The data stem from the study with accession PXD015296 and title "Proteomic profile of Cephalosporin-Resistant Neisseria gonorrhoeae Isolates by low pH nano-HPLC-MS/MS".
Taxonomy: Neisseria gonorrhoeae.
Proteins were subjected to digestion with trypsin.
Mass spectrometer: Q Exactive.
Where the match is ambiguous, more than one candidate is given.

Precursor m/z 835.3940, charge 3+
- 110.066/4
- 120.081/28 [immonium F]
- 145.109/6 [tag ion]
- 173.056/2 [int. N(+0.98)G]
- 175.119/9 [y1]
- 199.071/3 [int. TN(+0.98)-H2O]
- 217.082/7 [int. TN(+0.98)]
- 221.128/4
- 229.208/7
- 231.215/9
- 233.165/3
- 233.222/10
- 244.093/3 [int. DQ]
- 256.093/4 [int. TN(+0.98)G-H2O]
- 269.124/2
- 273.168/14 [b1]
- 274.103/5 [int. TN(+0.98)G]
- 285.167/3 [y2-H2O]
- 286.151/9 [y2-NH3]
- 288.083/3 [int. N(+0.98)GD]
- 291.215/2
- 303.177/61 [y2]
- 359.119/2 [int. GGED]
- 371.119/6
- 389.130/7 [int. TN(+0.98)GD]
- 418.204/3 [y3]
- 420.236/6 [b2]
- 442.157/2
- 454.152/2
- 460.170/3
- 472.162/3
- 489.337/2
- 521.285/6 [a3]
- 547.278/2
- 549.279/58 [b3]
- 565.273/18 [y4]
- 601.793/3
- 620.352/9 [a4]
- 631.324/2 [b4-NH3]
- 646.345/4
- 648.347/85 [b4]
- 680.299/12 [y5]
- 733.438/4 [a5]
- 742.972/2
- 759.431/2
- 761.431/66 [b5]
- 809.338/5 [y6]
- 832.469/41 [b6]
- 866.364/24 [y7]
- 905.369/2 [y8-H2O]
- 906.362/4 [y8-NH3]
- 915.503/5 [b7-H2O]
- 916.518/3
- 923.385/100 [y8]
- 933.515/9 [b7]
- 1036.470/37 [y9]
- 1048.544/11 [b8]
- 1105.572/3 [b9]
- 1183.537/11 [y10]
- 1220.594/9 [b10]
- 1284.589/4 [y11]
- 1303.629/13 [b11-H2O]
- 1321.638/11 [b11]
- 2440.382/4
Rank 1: (+144.10)-QFEVLATN(+0.98)GDTFLGGEDFDQR
Confidence: 99%
Alternatives: none close
Modified residues: an iTRAQ 4-plex tag on the N-terminus and deamidation on N8 | Elemental formula: C107[13C]3H162N27[15N]O39 | Backbone bonds with an ion: 20 of 20 | Species: Neisseria gonorrhoeae | Observed mass: 2503.160 Da | Order not shown by the fragments: none